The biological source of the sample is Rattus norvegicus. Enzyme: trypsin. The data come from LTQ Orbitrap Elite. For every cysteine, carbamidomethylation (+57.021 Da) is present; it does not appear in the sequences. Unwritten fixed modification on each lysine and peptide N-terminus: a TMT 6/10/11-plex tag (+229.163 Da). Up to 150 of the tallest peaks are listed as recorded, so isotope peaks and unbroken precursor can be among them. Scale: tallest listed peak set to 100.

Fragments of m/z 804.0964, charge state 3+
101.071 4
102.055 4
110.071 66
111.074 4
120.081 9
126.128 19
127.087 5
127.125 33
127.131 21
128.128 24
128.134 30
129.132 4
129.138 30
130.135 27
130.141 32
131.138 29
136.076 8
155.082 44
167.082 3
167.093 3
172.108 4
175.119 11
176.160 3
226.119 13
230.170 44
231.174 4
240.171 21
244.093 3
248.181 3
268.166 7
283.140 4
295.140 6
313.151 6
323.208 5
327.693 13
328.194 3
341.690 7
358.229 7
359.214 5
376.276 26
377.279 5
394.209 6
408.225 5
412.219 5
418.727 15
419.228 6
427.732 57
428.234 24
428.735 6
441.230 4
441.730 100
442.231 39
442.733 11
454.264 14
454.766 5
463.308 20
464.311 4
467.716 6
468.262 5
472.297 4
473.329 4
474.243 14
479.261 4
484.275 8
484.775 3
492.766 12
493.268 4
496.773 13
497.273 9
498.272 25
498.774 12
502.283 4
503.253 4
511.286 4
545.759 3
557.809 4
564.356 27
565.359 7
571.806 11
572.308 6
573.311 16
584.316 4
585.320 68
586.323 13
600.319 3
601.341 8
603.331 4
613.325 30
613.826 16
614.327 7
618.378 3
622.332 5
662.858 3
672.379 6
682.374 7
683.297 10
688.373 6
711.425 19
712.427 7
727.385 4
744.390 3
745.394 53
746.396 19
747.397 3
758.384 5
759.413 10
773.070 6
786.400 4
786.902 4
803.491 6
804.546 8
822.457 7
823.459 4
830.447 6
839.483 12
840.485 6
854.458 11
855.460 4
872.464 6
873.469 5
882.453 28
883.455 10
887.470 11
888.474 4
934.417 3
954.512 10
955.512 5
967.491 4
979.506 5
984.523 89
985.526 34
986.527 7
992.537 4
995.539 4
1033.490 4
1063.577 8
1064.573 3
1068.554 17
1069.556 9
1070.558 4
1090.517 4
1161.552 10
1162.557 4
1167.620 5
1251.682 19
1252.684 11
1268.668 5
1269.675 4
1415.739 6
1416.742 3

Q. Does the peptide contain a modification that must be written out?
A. No, there is none to report.

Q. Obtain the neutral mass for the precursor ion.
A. 2409.267 Da, where the mass equals 3 times (m/z − 1.00728).

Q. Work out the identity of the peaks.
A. y1 +K 376.276, y2 +S 463.308, y3 +T 564.356, y4 +F 711.425, y5 +Q 839.483, y6 +D 954.512, y7 +N 1068.554, y8 +V 1167.620, y8++ 584.316, y9 +T 1268.668, y10 +F 1415.739, b1 +E 359.214, b2 +I 472.297, b3 +E 601.341, b4 +S 688.373, b5 +G 745.394, b6 +H 882.453, b6++ 441.730, b7 +I 995.539, b7++ 498.272, b8++ +F 571.806, b9++ +T 622.332, b12++ +VND 786.400, y5-NH3 822.457, b5-H2O 727.385, b9-H2O++ 613.325, b10-H2O++ 662.858, a6 854.458, int DQ 244.093, immonium Q 101.071, immonium E 102.055, immonium H 110.071, immonium F 120.081, tag ion 230.170, reporter ion 126.128, reporter ion 127.125, reporter ion 127.131, reporter ion 128.128, reporter ion 128.134, reporter ion 129.132, reporter ion 129.138, reporter ion 130.135, reporter ion 130.141, reporter ion 131.138, immonium H iso1 111.074, tag ion iso1 231.174, y1 iso1 377.279, b6++ iso1 442.231, b6++ iso2 442.733, y2 iso1 464.311, b7++ iso1 498.774, y3 iso1 565.359, b8++ iso1 572.308, b9-H2O++ iso1 613.826, b9-H2O++ iso2 614.327, y4 iso1 712.427, b5 iso1 746.396, b5 iso2 747.397, b12++ iso1 786.902, y5-NH3 iso1 823.459, y5 iso1 840.485, a6 iso1 855.460, b6 iso1 883.455, y6 iso1 955.512, y7 iso1 1069.556, y7 iso2 1070.558, y9 iso1 1269.675, y10 iso1 1416.742

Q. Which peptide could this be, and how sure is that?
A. EIESGHIFTVNDQFTSK
Match probability: 0.99

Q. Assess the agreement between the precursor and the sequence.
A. The m/z should be 804.0933 in theory, so the error is +3.8 ppm.

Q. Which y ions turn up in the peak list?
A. y1, y2, y3, y4, y5, y6, y7, y8, y9 and y10.

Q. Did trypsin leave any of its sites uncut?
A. None.

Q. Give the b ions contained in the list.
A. b1, b2, b3, b4, b5, b6, b7, b8, b9 and b12.